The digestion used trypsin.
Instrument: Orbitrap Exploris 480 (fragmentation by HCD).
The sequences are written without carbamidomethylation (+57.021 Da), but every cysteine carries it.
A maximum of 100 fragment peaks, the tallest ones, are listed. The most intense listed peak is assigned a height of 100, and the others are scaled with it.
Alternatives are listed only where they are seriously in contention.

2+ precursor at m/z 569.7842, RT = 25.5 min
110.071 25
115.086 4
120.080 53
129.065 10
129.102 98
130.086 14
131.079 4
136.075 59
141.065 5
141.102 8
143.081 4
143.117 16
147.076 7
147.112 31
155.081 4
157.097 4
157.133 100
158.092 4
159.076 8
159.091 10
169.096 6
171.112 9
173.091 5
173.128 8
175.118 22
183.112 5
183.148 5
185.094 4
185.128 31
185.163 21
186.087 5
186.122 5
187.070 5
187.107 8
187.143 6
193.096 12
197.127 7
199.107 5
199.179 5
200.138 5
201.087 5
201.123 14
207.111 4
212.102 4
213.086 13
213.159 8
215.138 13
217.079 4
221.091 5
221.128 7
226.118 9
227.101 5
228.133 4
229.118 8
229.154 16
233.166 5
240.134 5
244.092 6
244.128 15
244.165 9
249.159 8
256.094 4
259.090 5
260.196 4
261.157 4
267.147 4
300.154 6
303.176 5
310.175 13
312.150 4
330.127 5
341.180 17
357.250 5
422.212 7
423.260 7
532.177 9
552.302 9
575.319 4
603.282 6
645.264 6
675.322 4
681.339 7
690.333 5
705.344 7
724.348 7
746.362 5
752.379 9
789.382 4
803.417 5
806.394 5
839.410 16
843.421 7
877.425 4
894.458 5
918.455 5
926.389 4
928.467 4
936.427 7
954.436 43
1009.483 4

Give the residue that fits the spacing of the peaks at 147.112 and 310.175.
That is a gap of 163.063, so it matches tyrosine (Y) (residue mass 163.063).

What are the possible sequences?
ALDSAEELYK (confident)

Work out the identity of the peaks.
  129.102 y1-H2O
  130.086 y1-NH3
  136.075 Y immonium
  147.112 y1
  157.133 a2
  185.128 b2
  300.154 b3
  310.175 y2
  330.127 int(AEE)
  423.260 y3
  552.302 y4
  681.339 y5
  752.379 y6
  839.410 y7
  936.427 y8-H2O
  954.436 y8

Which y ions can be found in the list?
y1, y2, y3, y4, y5, y6, y7 and y8.

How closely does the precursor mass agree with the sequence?
We calculate m/z 569.7850, so the error is -1.3 ppm.

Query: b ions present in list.
b2 and b3.

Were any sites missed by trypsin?
Missed sites: 0.